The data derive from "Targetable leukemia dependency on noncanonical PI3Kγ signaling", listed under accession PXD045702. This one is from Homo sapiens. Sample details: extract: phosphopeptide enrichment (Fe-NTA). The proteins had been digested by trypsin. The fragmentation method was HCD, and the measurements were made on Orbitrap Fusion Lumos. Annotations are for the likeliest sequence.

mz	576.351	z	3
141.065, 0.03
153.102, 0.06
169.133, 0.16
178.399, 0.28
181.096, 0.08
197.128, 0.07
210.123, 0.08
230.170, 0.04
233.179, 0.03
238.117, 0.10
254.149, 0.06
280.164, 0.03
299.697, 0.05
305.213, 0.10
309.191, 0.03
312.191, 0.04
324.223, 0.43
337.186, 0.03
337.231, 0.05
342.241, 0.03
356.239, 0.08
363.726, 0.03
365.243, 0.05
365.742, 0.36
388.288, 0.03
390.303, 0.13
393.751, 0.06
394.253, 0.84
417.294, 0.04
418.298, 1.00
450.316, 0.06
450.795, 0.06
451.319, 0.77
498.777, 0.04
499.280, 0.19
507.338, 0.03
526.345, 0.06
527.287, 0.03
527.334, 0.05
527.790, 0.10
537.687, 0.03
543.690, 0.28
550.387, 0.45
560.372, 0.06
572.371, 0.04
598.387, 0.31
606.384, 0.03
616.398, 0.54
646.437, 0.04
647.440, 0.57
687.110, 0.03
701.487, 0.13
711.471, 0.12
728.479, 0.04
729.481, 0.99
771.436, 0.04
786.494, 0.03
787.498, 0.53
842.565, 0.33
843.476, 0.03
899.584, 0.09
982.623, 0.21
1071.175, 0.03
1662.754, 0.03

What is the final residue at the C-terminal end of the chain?
K, that is, lysine.

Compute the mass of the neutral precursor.
The expression (m/z − 1.00728) × 3 evaluates to 1726.031 Da.

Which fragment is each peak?
451.319	y1 +K(+304.21)
550.387	y2 +V
647.440	y3 +P
324.223	y3(2+)
418.298	b1 +(+304.21)-I
616.398	b3 +PT
729.481	b4 +L
842.565	b5 +I
899.584	b6 +G
365.742	y4-98(2+)
787.498	y5-98
394.253	y5-98(2+)
450.795	y6-98(2+)
507.338	y7-98(2+)
606.384	y9-98(2+)
598.387	b3-18
711.471	b4-18
982.623	b7-98
390.303	a1
701.487	a4
543.690	parent-98(3+)
169.133	int. PV-28
197.128	int. PV
312.191	int. PTL
305.213	tag ion

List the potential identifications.
(+304.21)-IPTLIGT(+79.97)PVK(+304.21), almost certain

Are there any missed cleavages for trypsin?
Missed sites: 0.

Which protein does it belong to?
Rac GTPase-activating protein 1 (RACGAP1, Q9H0H5), residues 336 to 345.

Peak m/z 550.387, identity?
The peak at m/z 550.387 belongs to y2, i.e. the last 2 residues (VK), charge 1+.

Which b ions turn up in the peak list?
b1, b3, b4, b5 and b6.